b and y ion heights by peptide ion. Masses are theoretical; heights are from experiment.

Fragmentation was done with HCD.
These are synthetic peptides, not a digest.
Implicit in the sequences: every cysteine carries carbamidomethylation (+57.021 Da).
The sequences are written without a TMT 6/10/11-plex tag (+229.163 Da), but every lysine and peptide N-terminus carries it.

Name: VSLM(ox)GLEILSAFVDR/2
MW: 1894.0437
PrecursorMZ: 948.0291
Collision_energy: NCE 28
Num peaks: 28
175.119 100 y1
290.146 8 y2
329.239 84 b1
389.214 6 y3
416.271 33 b2
529.355 36 b3
536.283 9 y4
607.320 9 y5
676.390 15 b4
694.352 16 y6
733.412 6 b5
807.436 18 y7
846.496 11 b6
920.520 25 y8
975.538 24 b7
1049.563 18 y9
1088.622 14 b8
1162.647 7 y10
1201.706 14 b9
1219.668 30 y11
1288.738 5 b10
1359.776 5 b11
1366.703 10 y12
1479.788 6 y13
1506.844 4 b12
1566.820 31 y14
1605.912 2 b13
1720.939 22 b14

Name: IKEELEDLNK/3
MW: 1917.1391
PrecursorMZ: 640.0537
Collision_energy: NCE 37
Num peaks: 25
343.254 13 b1
350.760 7 b2^2
376.276 24 y1
415.281 18 b3^2
479.802 55 b4^2
490.319 31 y2
536.344 15 b5^2
600.866 26 b6^2
603.403 43 y3
658.379 100 b7^2
700.512 3 b2
714.921 13 b8^2
718.430 24 y4
771.943 13 b9^2
788.453 19 y9^2
829.555 1 b3
847.472 20 y5
958.597 7 b4
960.556 13 y6
1089.599 6 y7
1200.724 5 b6
1218.641 7 y8
1315.751 12 b7
1428.835 3 b8
1542.878 2 b9

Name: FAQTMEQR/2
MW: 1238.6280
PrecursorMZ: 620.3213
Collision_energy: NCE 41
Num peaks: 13
175.119 90 y1
303.178 100 y2
377.239 50 b1
432.220 6 y3
448.276 46 b2
563.261 11 y4
576.334 69 b3
664.308 11 y5
677.382 76 b4
792.367 11 y6
808.422 25 b5
863.404 32 y7
937.465 21 b6

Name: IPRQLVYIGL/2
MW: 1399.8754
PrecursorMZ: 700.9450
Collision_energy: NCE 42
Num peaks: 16
132.102 25 y1
189.123 34 y2
302.207 7 y3
343.254 100 b1
419.279 65 b5^2
440.307 3 b2
468.813 94 b6^2
550.345 82 b7^2
596.408 13 b3
606.887 10 b8^2
635.398 6 b9^2
724.467 6 b4
837.551 15 b5
936.619 23 b6
1058.636 32 y9
1099.682 17 b7

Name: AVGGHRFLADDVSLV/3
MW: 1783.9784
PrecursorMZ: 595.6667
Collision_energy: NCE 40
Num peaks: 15
118.086 5 y1
231.170 7 y2
301.207 7 b1
400.276 6 b2
404.243 6 b6^2
457.297 1 b3
477.777 4 b7^2
514.319 4 b4
534.319 5 b8^2
569.838 5 b9^2
627.351 27 b10^2
651.378 2 b5
684.865 100 b11^2
734.399 7 b12^2
777.915 4 b13^2

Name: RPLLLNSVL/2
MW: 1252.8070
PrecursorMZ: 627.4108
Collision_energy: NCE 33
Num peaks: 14
132.102 4 y1
231.170 8 y2
355.250 5 b4^2
386.271 9 b1
411.792 7 b5^2
468.813 28 b6^2
512.329 100 b7^2
561.863 68 b8^2
596.408 2 b3
709.492 4 b4
822.576 5 b5
936.619 5 b6
1023.651 9 b7
1122.720 2 b8